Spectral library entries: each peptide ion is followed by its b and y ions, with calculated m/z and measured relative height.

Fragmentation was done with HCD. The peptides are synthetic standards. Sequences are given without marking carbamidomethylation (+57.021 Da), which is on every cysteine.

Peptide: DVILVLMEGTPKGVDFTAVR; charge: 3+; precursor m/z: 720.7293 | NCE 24
175.12	7	y(1)
215.10	48	b(2)
328.19	52	b(3)
441.27	36	b(4)
540.34	16	b(5)
545.31	16	y(10)^2+
595.83	20	y(11)^2+
624.34	12	y(12)^2+
648.87	28	b(12)^2+
688.86	28	y(13)^2+
708.37	9	y(6)
754.38	65	y(14)^2+
810.92	91	y(15)^2+
860.46	100	y(16)^2+
917.00	89	y(17)^2+
973.54	48	y(18)^2+

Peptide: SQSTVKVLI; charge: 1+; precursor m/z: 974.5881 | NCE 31
216.10	27	b(2)
303.13	5	b(3)
404.18	14	b(4)
472.35	29	y(4)
503.25	21	b(5)
631.34	10	b(6)
730.41	100	b(7)
843.49	38	b(8)

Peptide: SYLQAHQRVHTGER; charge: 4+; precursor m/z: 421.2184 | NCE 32
175.12	17	y(1)
251.10	10	b(2)
300.15	2	y(5)^2+
361.18	6	y(3)
364.19	1	b(3)
373.86	13	y(9)^3+
397.54	9	y(10)^3+
427.73	6	y(7)^2+
440.23	10	y(11)^3+
462.23	14	y(4)
477.92	29	y(12)^3+
491.76	25	y(8)^2+
532.28	4	y(13)^3+
542.29	14	b(9)^2+
560.29	35	y(9)^2+
595.81	100	y(10)^2+
599.29	6	y(5)
659.84	44	y(11)^2+
661.34	3	b(11)^2+
698.36	4	y(6)
716.38	6	y(12)^2+

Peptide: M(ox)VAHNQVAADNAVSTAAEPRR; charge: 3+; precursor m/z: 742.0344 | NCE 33
175.12	16	y(1)
214.64	29	y(3)^2+
247.11	14	b(2)
318.15	16	b(3)
398.69	6	b(7)^2+
400.72	5	y(7)^2+
428.27	15	y(3)
434.21	7	b(8)^2+
444.24	8	y(8)^2+
455.21	10	b(4)
493.77	5	y(9)^2+
527.24	8	b(10)^2+
529.29	5	y(10)^2+
569.25	7	b(5)
584.26	8	b(11)^2+
586.31	49	y(11)^2+
619.78	22	b(12)^2+
628.35	6	y(5)
643.83	7	y(12)^2+
679.34	9	y(13)^2+
697.31	5	b(6)
699.39	6	y(6)
714.86	50	y(14)^2+
764.40	39	y(15)^2+
796.38	6	b(7)
828.43	44	y(16)^2+
867.41	7	b(8)
885.45	100	y(17)^2+
887.47	18	y(8)
938.45	5	b(9)
953.98	46	y(18)^2+
986.54	6	y(9)
989.50	37	y(19)^2+
1025.49	5	b(20)^2+
1053.48	6	b(10)
1171.62	4	y(11)

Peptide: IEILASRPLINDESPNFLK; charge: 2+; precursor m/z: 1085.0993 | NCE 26
147.11	12	y(1)
243.13	10	b(2)
260.20	28	y(2)
356.22	15	b(3)
407.27	9	y(3)
618.36	84	y(5)
705.39	69	y(6)
783.47	49	b(7)
834.44	91	y(7)
881.97	31	b(16)^2+
949.46	13	y(8)
955.50	100	b(17)^2+
964.04	59	y(17)^2+
1012.05	47	b(18)^2+
1063.51	28	y(9)
1106.69	29	b(10)
1335.76	71	b(12)
1386.73	28	y(12)
1464.81	33	b(13)
1551.84	32	b(14)

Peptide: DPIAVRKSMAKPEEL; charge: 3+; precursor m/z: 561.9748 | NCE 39
132.10	100	y(1)
213.09	79	b(2)
261.14	9	y(2)
326.17	20	b(3)
390.19	7	y(3)
487.24	89	y(4)
615.33	9	y(5)
644.36	16	y(11)^2+
679.88	60	y(12)^2+
736.42	28	y(13)^2+

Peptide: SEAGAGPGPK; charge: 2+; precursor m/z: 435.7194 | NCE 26
147.11	2	y(1)
217.08	47	b(2)
244.17	2	y(2)
288.12	6	b(3)
292.16	1	y(7)^2+
301.19	1	y(3)
327.68	2	y(8)^2+
345.14	1	b(4)
392.20	1	y(9)^2+
398.24	5	y(4)
455.26	12	y(5)
526.30	8	y(6)
583.32	37	y(7)
654.36	100	y(8)
783.40	1	y(9)

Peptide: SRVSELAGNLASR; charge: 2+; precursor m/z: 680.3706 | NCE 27
175.12	63	y(1)
244.14	38	b(2)
262.15	9	y(2)
446.27	11	y(4)
457.74	14	b(9)^2+
514.28	20	b(10)^2+
559.28	66	b(5)
617.34	53	y(6)
672.37	100	b(6)
688.37	58	y(7)
743.40	23	b(7)
800.43	9	b(8)
801.46	71	y(8)
914.47	34	b(9)
930.50	14	y(9)
1017.53	41	y(10)
1027.55	22	b(10)
1098.59	35	b(11)
1116.60	63	y(11)
1185.62	33	b(12)

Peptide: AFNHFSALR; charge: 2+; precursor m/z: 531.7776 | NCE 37
175.12	76	y(1)
219.11	16	b(2)
288.20	4	y(2)
359.24	12	y(3)
365.70	40	y(6)^2+
422.72	12	y(7)^2+
446.27	65	y(4)
470.21	4	b(4)
496.26	4	y(8)^2+
593.34	100	y(5)
730.40	42	y(6)
844.44	34	y(7)

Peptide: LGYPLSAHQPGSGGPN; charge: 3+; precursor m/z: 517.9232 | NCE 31
133.06	12	y(1)
171.11	24	b(2)
230.11	100	y(2)
287.14	23	y(3)
334.18	21	b(3)
344.16	3	y(4)
431.23	5	b(4)
585.26	25	y(7)
609.80	14	y(13)^2+
661.83	9	b(14)^2+
967.50	6	b(9)
1008.45	5	y(11)

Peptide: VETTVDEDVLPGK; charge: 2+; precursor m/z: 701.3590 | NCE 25
147.11	12	y(1)
204.13	7	y(2)
229.12	50	b(2)
301.19	100	y(3)
330.17	11	b(3)
414.27	15	y(4)
431.21	9	b(4)
486.26	3	y(9)^2+
513.34	2	y(5)
530.28	8	b(5)
587.30	10	y(11)^2+
628.37	5	y(6)
651.82	4	y(12)^2+
757.41	7	y(7)
872.44	43	y(8)
971.50	23	y(9)
988.45	4	b(9)
1072.55	18	y(10)
1101.53	4	b(10)
1173.60	30	y(11)